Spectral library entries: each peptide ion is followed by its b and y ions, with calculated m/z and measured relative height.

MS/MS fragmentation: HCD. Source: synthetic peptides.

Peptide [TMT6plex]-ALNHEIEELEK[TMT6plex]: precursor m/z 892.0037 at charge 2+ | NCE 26
- 1482.800, 250 [y10]
- 1407.732, 460 [b10]
- 1369.716, 500 [y9]
- 1278.689, 280 [b9]
- 1255.673, 529 [y8]
- 1165.605, 450 [b8]
- 1118.614, 509 [y7]
- 1036.562, 360 [b7]
- 989.572, 699 [y6]
- 907.520, 470 [b6]
- 876.488, 629 [y5]
- 794.436, 829 [b5]
- 747.445, 470 [y4]
- 741.904, 200 [y10(2+)]
- 704.370, 40 [b10(2+)]
- 685.362, 110 [y9(2+)]
- 665.393, 509 [b4]
- 639.848, 30 [b9(2+)]
- 628.340, 100 [y8(2+)]
- 618.402, 549 [y3]
- 583.306, 60 [b8(2+)]
- 528.334, 809 [b3]
- 505.318, 450 [y2]
- 414.291, 609 [b2]
- 397.722, 20 [b5(2+)]
- 376.276, 999 [y1]
- 301.207, 509 [b1]

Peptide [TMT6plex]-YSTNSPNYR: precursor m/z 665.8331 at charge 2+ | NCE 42
- 993.484, 200 [b7]
- 938.433, 370 [y8]
- 851.401, 150 [y7]
- 782.388, 609 [b5]
- 750.353, 130 [y6]
- 695.356, 659 [b4]
- 636.310, 210 [y5]
- 581.313, 310 [b3]
- 549.278, 430 [y4]
- 480.266, 330 [b2]
- 393.234, 519 [b1]
- 338.182, 270 [y2]
- 175.119, 999 [y1]

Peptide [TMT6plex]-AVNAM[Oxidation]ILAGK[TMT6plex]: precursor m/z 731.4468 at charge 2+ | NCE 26
- 1161.686, 290 [y9]
- 1086.618, 120 [b9]
- 1062.618, 569 [y8]
- 1029.596, 420 [b8]
- 958.559, 400 [b7]
- 948.575, 240 [y7]
- 877.538, 250 [y6]
- 845.475, 370 [b6]
- 617.418, 919 [y4]
- 585.356, 569 [b4]
- 514.319, 549 [b3]
- 504.334, 909 [y3]
- 433.297, 979 [y2]
- 400.276, 999 [b2]
- 376.276, 320 [y1]
- 301.207, 779 [b1]

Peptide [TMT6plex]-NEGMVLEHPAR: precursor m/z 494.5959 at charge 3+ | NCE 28
- 1002.513, 160 [b7]
- 873.470, 100 [b6]
- 821.463, 50 [y7]
- 760.386, 390 [b5]
- 722.394, 260 [y6]
- 661.318, 500 [b4]
- 654.334, 10 [b10(2+)]
- 609.310, 360 [y5]
- 570.289, 140 [b8(2+)]
- 530.277, 310 [b3]
- 480.268, 619 [y4]
- 476.755, 10 [y8(2+)]
- 473.256, 60 [b2]
- 411.235, 140 [y7(2+)]
- 361.701, 310 [y6(2+)]
- 344.213, 170 [b1]
- 343.209, 999 [y3]
- 305.159, 130 [y5(2+)]
- 246.156, 30 [y2]
- 240.638, 519 [y4(2+)]
- 175.119, 130 [y1]
- 172.108, 10 [y3(2+)]

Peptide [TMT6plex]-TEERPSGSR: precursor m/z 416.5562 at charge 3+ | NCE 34
- 589.303, 220 [b3]
- 537.275, 330 [b8(2+)]
- 503.257, 809 [y5]
- 493.759, 100 [b7(2+)]
- 460.260, 629 [b2]
- 459.225, 50 [y8(2+)]
- 406.204, 230 [y4]
- 394.704, 999 [y7(2+)]
- 373.206, 549 [b4(2+)]
- 331.218, 120 [b1]
- 330.183, 250 [y6(2+)]
- 319.172, 90 [y3]
- 252.132, 300 [y5(2+)]
- 175.119, 240 [y1]

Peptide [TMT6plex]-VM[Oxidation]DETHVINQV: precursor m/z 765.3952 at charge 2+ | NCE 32
- 1170.603, 60 [b8]
- 1057.519, 100 [b7]
- 958.450, 130 [b6]
- 821.391, 160 [b5]
- 720.344, 50 [b4]
- 709.399, 20 [y6]
- 706.856, 150 [b10(2+)]
- 642.826, 220 [b9(2+)]
- 591.301, 50 [b3]
- 585.805, 200 [b8(2+)]
- 529.263, 609 [b7(2+)]
- 479.729, 999 [b6(2+)]
- 473.272, 30 [y4]
- 360.188, 80 [y3]
- 329.239, 20 [b1]
- 246.145, 60 [y2]

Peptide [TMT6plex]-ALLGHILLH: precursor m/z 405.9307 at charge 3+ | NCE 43
- 721.456, 50 [b5]
- 584.397, 689 [b4]
- 527.375, 300 [b3]
- 495.329, 20 [y4]
- 414.291, 769 [b2]
- 382.245, 40 [y3]
- 361.232, 80 [b5(2+)]
- 316.698, 10 [y5(2+)]
- 301.207, 839 [b1]
- 269.161, 170 [y2]
- 156.077, 999 [y1]

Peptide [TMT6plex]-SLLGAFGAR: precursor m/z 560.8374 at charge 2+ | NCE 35
- 946.556, 150 [b8]
- 875.519, 220 [b7]
- 818.497, 180 [b6]
- 804.473, 170 [y8]
- 691.389, 220 [y7]
- 671.429, 549 [b5]
- 600.392, 320 [b4]
- 578.305, 340 [y6]
- 543.370, 280 [b3]
- 521.283, 50 [y5]
- 450.246, 80 [y4]
- 430.286, 410 [b2]
- 317.202, 519 [b1]
- 303.178, 80 [y3]
- 246.156, 40 [y2]
- 175.119, 999 [y1]

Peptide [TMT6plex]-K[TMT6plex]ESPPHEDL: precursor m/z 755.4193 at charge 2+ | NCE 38
- 1134.667, 20 [b6]
- 923.411, 20 [y8]
- 900.555, 40 [b4]
- 803.503, 420 [b3]
- 794.368, 70 [y7]
- 716.471, 290 [b2]
- 707.336, 509 [y6]
- 689.872, 999 [b8(2+)]
- 632.359, 619 [b7(2+)]
- 610.283, 150 [y5]
- 587.428, 170 [b1]
- 567.837, 899 [b6(2+)]
- 513.230, 160 [y4]
- 499.308, 120 [b5(2+)]
- 450.781, 280 [b4(2+)]
- 132.102, 20 [y1]